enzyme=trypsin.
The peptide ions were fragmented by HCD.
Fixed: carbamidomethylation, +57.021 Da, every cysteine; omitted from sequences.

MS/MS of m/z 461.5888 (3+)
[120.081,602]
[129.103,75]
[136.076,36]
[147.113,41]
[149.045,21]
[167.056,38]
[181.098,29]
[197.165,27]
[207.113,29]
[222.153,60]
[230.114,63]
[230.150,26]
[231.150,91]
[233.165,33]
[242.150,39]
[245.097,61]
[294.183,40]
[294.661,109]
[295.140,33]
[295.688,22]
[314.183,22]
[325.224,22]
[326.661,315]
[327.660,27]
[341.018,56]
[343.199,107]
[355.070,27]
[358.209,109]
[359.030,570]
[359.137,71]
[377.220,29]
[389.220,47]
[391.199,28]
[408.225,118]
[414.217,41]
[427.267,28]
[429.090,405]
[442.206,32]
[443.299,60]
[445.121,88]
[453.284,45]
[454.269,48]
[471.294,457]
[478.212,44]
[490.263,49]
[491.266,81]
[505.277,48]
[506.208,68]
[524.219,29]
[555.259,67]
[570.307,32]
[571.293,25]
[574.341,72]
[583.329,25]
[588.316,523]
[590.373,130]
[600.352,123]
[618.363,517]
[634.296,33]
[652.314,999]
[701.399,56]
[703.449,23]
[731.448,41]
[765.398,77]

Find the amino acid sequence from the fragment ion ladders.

Precursor m/z 461.5888 at 3+ works out to 1381.745 Da neutral mass.

y series | from C-terminus | start H2O + H+ (19.018):
y1 147.113: +128.095 = K
y2 294.183: +147.070 = F
y3 408.225: +114.042 = N
y4 555.259: +147.034 = M(+15.99)
y5 652.314: +97.055 = P
y6 765.398: +113.084 = L/I
MH+ exceeds the last y ion by 617.35, corresponding to a gap (residues unknown)

b series, reading in from the N-terminus, initial value a proton (1.007):
b2 230.150: +229.143 = a gap, perhaps K + T
b3 358.209: +128.059 = Q
b4 471.294: +113.085 = L/I
b5 618.363: +147.069 = F
b6 731.448: +113.085 = L/I

Result: [229.143 Da]QLFLPM[+15.9949]NFK, incomplete where a mass is shown. L stands for leucine or isoleucine, which have the same mass.

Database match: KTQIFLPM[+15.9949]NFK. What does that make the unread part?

KT weighs 229.143, for the gap of 229.143.
Calculated mass 1381.743 Da; observed 1381.745 Da.

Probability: 0.99
Labelled peaks: 652.314 = y5+; 120.081 = immonium F; 588.316 = y5-CH4SO+; 618.363 = b5+; 471.294 = b4+; 326.661 = y5++; 600.352 = b5-H2O+; 408.225 = y3+; 358.209 = b3+; 294.661 = y5-CH4SO++; 343.199 = internal-TQI; 491.266 = y4-CH4SO+; 765.398 = y6+; 129.103 = y1-H2O+; 359.137 = internal-PM[+15.9949]N; 506.208 = internal-PM[+15.9949]NF; 555.259 = y4+; 230.114 = internal-TQ; 245.097 = internal-PM[+15.9949]; 443.299 = a4+; 701.399 = y6-CH4SO+; 454.269 = b4-NH3+; 389.220 = internal-QIF; 453.284 = b4-H2O+; 731.448 = b6+; 147.113 = y1+; 294.183 = y2+; 242.150 = internal-QI; 391.199 = y3-NH3+; 230.150 = b2+; 703.449 = a6+